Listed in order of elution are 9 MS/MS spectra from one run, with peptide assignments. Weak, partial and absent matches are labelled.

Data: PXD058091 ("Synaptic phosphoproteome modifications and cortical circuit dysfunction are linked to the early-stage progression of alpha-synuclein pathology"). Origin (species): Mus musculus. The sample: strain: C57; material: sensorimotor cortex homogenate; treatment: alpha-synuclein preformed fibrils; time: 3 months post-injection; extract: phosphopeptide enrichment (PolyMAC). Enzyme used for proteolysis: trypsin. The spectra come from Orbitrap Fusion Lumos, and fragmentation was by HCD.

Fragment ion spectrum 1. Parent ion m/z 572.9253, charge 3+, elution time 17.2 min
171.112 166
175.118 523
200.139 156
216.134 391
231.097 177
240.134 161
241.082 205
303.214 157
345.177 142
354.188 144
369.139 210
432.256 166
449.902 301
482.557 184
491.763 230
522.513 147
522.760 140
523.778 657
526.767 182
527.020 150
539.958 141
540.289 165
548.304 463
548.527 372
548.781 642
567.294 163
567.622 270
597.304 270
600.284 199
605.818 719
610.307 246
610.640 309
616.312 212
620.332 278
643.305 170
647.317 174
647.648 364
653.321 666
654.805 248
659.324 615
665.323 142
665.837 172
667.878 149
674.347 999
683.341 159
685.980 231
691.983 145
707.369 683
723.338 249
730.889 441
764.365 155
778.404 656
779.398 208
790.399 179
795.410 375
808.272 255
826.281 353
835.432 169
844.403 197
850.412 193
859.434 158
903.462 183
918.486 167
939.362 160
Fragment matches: 707.369 (y6), 778.404 (y7), 175.118 (y1), 826.281 (b7), 620.332 (y5), 808.272 (b7-H2O), 432.256 (y3), 939.362 (b8), 303.214 (y2), 354.188 (y6++), 345.177 (y6-H2O++)
Best hit: KGS[+79.9663]PC[+57.0215]DTLASSTEKR
Confidence: 98%
Molecular formula: C65H114N21O29PS
Backbone bonds with an ion: 7 of 14
Neutral mass: 1715.754 Da

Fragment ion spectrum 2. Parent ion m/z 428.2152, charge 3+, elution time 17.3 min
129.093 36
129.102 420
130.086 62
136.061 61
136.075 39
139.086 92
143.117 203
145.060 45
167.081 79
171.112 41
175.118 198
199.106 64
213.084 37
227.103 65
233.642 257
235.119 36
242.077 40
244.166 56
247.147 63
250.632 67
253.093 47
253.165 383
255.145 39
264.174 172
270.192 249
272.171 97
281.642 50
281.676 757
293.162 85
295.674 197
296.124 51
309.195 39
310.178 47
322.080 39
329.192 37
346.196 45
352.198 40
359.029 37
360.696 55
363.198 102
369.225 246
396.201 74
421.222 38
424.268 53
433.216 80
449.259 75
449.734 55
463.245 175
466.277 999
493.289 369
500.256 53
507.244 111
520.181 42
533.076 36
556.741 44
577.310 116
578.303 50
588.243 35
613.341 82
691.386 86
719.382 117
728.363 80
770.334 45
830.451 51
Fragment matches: 466.277 (y4), 253.165 (b2-NH3), 493.289 (b5-H3PO4), 233.642 (y4++), 270.192 (b2), 369.225 (y3), 175.118 (y1), 295.674 (b6-H3PO4++), 719.382 (b7-H3PO4), 577.310 (y5-H2O), 272.171 (y2), 227.103 (int PE), 199.106 (int PE-CO), 247.147 (b5-H3PO4++), 424.268 (b4), 352.198 (y3-NH3), 255.145 (y2-NH3), 322.080 (int PGS[+79.9663])
Best hit: LRPGS[+79.9663]PEPPPR
Confidence: 99%
Molecular formula: C53H88N17O18P
Backbone bonds with an ion: 6 of 10
Neutral mass: 1281.624 Da

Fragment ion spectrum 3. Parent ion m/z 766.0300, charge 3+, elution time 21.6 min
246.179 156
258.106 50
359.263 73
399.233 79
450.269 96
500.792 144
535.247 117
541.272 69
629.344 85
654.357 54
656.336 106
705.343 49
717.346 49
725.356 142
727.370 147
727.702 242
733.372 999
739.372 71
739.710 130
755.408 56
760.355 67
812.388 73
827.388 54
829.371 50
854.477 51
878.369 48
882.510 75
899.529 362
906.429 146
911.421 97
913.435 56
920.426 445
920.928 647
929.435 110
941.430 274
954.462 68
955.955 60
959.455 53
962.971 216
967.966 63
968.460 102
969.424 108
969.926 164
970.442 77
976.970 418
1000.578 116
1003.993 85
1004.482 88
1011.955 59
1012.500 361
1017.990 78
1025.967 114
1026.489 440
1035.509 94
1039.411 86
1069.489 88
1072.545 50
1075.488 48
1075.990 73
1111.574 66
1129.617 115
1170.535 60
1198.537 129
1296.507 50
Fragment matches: 733.372 (prec-H3PO4+++), 920.928 (b16-H3PO4++ isotope), 920.426 (b16-H3PO4++), 1026.489 (b18-H3PO4++), 976.970 (b17-H3PO4++), 899.529 (y8), 941.430 (b8-H3PO4), 969.926 (b16++ isotope), 246.179 (y2), 500.792 (y9++), 725.356 (b6-H3PO4), 1198.537 (b10-H3PO4), 535.247 (b9-H3PO4++), 1000.578 (y9), 1129.617 (y10), 1025.967 (b17++), 969.424 (b16++), 656.336 (b5), 450.269 (y8++), 1069.489 (b9-H3PO4), 1039.411 (b8), 629.344 (y11++), 399.233 (b3), 882.510 (y8-NH3), 1075.990 (b18++ isotope), 359.263 (y3), 812.388 (b7-H3PO4), 541.272 (int PTRGE), 760.355 (prec-NH3+++), 654.357 (int PTRGEL), 827.388 (b14-H3PO4++), 258.106 (int QE), 1296.507 (b10), 1075.488 (b18++)
Best hit: IERQES[+79.9663]SEQETPTRGELVK
Confidence: 65%
Lower-ranked matches: IERQESS[+79.9663]EQETPTRGELVK - 30%
These differ only in where the modification sits.
Neutral mass: 2295.068 Da

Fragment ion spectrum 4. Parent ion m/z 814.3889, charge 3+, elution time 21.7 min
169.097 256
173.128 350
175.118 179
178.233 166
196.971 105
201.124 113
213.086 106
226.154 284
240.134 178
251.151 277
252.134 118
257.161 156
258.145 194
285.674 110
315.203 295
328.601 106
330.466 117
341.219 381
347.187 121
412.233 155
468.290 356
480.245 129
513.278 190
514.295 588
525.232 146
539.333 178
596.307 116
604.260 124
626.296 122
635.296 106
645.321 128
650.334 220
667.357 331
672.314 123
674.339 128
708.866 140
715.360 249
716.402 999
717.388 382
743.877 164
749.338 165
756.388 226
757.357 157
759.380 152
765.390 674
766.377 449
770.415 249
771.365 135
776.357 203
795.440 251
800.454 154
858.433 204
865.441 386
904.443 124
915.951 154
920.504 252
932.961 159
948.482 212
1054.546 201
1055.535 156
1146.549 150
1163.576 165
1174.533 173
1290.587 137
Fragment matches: 514.295 (y5), 667.357 (b7), 169.097 (b2), 650.334 (b7-NH3), 948.482 (b10), 858.433 (y8), 1054.546 (y10), 258.145 (y2-NH3), 513.278 (b5), 240.134 (int PAA), 1163.576 (b12), 257.161 (y2-H2O), 412.233 (b4), 915.951 (y19-H3PO4++), 1146.549 (b12-NH3), 645.321 (b14-H3PO4++), 252.134 (int PGP)
Best hit: APSRTPGPPSSQGS[+79.9663]PVDTQPAAQK
Confidence: 90%
Molecular formula: C99H162N31O39P
Backbone bonds with an ion: 9 of 23
Neutral mass: 2440.145 Da

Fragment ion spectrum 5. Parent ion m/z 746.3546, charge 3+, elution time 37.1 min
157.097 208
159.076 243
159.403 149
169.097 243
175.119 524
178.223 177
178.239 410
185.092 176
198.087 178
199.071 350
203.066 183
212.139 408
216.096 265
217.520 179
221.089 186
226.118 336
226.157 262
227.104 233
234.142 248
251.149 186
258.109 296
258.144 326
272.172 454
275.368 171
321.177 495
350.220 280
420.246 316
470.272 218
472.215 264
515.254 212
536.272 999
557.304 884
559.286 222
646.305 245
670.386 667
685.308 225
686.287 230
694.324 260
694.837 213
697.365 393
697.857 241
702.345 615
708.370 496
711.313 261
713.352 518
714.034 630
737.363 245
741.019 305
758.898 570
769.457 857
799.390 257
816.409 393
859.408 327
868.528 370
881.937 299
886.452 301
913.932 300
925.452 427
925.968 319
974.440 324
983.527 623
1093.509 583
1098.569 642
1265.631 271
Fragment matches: 557.304 (y5), 769.457 (y7), 670.386 (y6), 1098.569 (y10), 321.177 (y3), 212.139 (b2-H2O), 868.528 (y8), 420.246 (y4), 350.220 (int VLH), 799.390 (b8-H3PO4), 234.142 (y2)
Best hit: KTS[+79.9663]LDGSQNQDDVVLHVSSK
Confidence: 35%
Lower-ranked matches: KTSLDGS[+79.9663]QNQDDVVLHVSSK - 30%; KT[+79.9663]SLDGSQNQDDVVLHVSSK - 20%
These differ only in where the modification sits.
Neutral mass: 2236.042 Da

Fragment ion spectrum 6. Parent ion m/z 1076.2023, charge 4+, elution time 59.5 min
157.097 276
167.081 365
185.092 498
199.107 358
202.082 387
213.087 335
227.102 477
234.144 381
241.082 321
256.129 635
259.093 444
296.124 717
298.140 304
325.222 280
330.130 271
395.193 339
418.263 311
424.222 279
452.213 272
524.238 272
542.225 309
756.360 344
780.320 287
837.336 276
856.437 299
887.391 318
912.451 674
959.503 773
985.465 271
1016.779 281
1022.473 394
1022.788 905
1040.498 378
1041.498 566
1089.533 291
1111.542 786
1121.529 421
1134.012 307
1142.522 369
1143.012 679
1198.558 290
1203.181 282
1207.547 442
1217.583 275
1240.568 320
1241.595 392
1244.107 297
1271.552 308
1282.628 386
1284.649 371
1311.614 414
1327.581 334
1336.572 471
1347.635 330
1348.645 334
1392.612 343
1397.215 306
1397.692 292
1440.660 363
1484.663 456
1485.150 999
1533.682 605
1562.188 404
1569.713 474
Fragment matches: 1111.542 (y10), 912.451 (y8), 1569.713 (y14), 1484.663 (y27++), 1311.614 (y12), 1022.473 (y28+++), 202.082 (b2), 1040.498 (y9), 1142.522 (y21++), 1440.660 (y13), 756.360 (y6), 395.193 (int PPAE), 1327.581 (y24-NH3++), 1240.568 (y11), 1271.552 (y23++), 1134.012 (y21-NH3++), 298.140 (int PAE), 330.130 (int AEE)
Best hit: NST[+79.9663]PSEPDSGQGPPAEEEEGEEEAAKEEAEAQGVRDHESL
Confidence: 40%
Lower-ranked matches: NSTPS[+79.9663]EPDSGQGPPAEEEEGEEEAAKEEAEAQGVRDHESL - 30%; NSTPSEPDS[+79.9663]GQGPPAEEEEGEEEAAKEEAEAQGVRDHESL - 15%
These differ only in where the modification sits.
Neutral mass: 4300.780 Da

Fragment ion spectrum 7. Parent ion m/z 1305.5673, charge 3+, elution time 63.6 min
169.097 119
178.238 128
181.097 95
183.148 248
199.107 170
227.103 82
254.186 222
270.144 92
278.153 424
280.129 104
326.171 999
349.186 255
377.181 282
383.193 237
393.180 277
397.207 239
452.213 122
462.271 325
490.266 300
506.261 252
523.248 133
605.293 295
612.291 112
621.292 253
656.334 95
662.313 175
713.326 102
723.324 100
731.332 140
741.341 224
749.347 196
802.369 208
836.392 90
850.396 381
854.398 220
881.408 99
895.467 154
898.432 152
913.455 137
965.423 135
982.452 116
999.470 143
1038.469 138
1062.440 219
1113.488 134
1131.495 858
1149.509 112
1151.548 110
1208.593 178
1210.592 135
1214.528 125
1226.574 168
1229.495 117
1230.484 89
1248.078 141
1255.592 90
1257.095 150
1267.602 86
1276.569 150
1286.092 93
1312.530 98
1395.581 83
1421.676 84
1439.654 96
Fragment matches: 1131.495 (y10-H3PO4), 278.153 (y2), 850.396 (y7), 490.266 (b5-H2O), 605.293 (b6-NH3), 377.181 (b4-H2O), 393.180 (y3), 621.292 (y5), 506.261 (y4), 749.347 (y6), 662.313 (b7-NH3), 199.107 (a2), 731.332 (y6-H2O), 965.423 (y8), 280.129 (b3-H2O), 270.144 (a3), 227.103 (b2)
Best hit: EPAPLNGSAAELPATKEENQTGPTTT[+79.9663]PS[+79.9663]DTQDLDMK
Confidence: 35%
Lower-ranked matches: EPAPLNGS[+79.9663]AAELPATKEENQTGPTTT[+79.9663]PSDTQDLDMK - 5%; EPAPLNGS[+79.9663]AAELPATKEENQTGPTTTPS[+79.9663]DTQDLDMK - 5%; EPAPLNGSAAELPATKEENQTGPTT[+79.9663]T[+79.9663]PSDTQDLDMK - 5%
These differ only in where the modification sits.
Neutral mass: 3913.680 Da

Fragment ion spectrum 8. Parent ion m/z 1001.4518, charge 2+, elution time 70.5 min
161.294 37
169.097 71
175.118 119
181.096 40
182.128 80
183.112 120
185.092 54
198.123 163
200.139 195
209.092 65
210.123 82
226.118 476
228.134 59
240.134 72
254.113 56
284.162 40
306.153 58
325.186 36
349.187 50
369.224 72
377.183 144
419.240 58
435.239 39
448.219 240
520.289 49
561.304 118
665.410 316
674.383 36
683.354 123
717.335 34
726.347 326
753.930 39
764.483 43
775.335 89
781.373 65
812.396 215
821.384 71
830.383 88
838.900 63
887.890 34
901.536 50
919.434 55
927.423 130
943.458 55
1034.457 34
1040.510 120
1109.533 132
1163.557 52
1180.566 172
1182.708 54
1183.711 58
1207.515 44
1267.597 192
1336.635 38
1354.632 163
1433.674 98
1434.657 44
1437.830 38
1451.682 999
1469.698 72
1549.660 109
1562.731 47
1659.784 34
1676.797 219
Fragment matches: 1451.682 (y13-H3PO4), 226.118 (int PQ), 726.347 (y13-H3PO4++), 1676.797 (y15-H3PO4), 812.396 (y6), 200.139 (a2), 1267.597 (y11-H3PO4), 1180.566 (y10-H3PO4), 1354.632 (y12-H3PO4), 198.123 (int PQ-CO), 1109.533 (y9-H3PO4), 927.423 (y7), 683.354 (y5), 1040.510 (y8), 175.118 (y1), 1549.660 (y13), 775.335 (y13++), 210.123 (b2-H2O), 838.900 (y15-H3PO4++), 228.134 (b2), 419.240 (y3), 185.092 (int PS), 520.289 (y4), 1207.515 (y9), 435.239 (b4-H2O), 325.186 (b3), 887.890 (y15++)
Best hit: QVPQPSSAS[+79.9663]LDEYTLMR
Confidence: 99%
Molecular formula: C82H133N22O32PS
Backbone bonds with an ion: 11 of 16
Neutral mass: 2000.889 Da

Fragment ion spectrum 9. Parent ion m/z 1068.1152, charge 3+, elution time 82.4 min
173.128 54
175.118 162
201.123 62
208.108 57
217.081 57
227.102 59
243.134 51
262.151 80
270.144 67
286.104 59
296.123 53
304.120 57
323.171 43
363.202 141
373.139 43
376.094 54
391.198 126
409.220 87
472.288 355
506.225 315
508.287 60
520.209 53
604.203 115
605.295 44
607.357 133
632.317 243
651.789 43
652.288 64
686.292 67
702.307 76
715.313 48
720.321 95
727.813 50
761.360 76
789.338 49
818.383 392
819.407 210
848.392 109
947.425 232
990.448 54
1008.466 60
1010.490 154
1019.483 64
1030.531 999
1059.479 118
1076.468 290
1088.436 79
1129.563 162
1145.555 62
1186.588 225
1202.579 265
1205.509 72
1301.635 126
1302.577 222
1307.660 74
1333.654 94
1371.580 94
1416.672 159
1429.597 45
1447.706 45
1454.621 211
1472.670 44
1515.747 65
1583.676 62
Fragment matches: 818.383 (y7), 472.288 (y4), 1076.468 (y9), 632.317 (y5), 947.425 (y8), 175.118 (y1), 720.321 (b7-H2O), 1371.580 (y12-H3PO4), 262.151 (y2), 761.360 (y6), 1205.509 (y10), 270.144 (b3-H2O), 686.292 (y12-H3PO4++), 652.288 (y11++ isotope), 201.123 (b2), 173.128 (a2), 651.789 (y11++)
Best hit: ISSESFSSLSSDYLETS[+79.9663]PEEEGEC[+57.0215]PLSR
Confidence: 75%
Neutral mass: 3201.324 Da
Probable second peptide in the scan: ELGDDC[+57.0215]NFGPALGEVGEAMR, charge 2, m/z 1068.98; its peaks: 243.134 (b2), 848.392 (y8), 1129.563 (y11), 1186.588 (y12), 1333.654 (y13), 1447.706 (y14)